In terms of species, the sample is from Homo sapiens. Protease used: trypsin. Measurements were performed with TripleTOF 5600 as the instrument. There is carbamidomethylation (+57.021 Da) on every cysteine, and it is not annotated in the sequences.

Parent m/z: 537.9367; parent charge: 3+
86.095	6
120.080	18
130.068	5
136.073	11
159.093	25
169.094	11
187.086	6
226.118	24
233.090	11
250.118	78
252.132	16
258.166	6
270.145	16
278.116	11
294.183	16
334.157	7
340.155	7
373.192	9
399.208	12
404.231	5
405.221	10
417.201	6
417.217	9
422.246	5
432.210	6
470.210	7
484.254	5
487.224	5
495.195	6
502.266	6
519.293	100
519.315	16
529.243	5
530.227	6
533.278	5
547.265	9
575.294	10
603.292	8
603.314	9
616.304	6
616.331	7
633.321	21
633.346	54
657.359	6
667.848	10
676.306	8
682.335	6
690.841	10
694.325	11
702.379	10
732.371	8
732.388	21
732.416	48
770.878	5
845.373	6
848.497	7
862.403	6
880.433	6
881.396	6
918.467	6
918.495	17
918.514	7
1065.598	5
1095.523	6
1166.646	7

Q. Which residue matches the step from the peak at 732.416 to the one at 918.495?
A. Subtraction gives 186.079, which matches the residue mass of tryptophan (W) (186.079).

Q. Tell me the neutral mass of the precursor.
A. First m/z − 1.00728, then × 3: 1610.788 Da.

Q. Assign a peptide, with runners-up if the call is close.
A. NYPATFWVNPQFK (99%)

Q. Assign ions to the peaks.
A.
imm F: 120.080
imm Y: 136.073
imm W: 159.093
a2: 250.118
PAT internal: 270.145
b2: 278.116
y2: 294.183
FW internal: 334.157
PQF internal: 373.192
y3-H2O: 404.231
y3-NH3: 405.221
PATF internal: 417.217
y3: 422.246
y4-NH3: 502.266
y4: 519.293
b5-H2O: 529.243
b5-NH3: 530.227
y8²⁺: 533.278
b5: 547.265
y9-NH3²⁺: 575.294
y5-NH3: 616.304
y5: 633.346
y11²⁺: 667.848
b6-H2O: 676.306
b6: 694.325
y6: 732.416
b7-H2O: 862.403
y7: 918.495

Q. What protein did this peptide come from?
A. Calpain-1 catalytic subunit (CAPN1, P07384), residues 386 to 398.

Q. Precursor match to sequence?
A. Calc. m/z 537.9367, error +0.1 ppm.

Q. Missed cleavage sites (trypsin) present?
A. Count: 0.

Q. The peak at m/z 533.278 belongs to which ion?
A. m/z 533.278, ion y8²⁺, the last 8 residues (FWVNPQFK), charge 2+.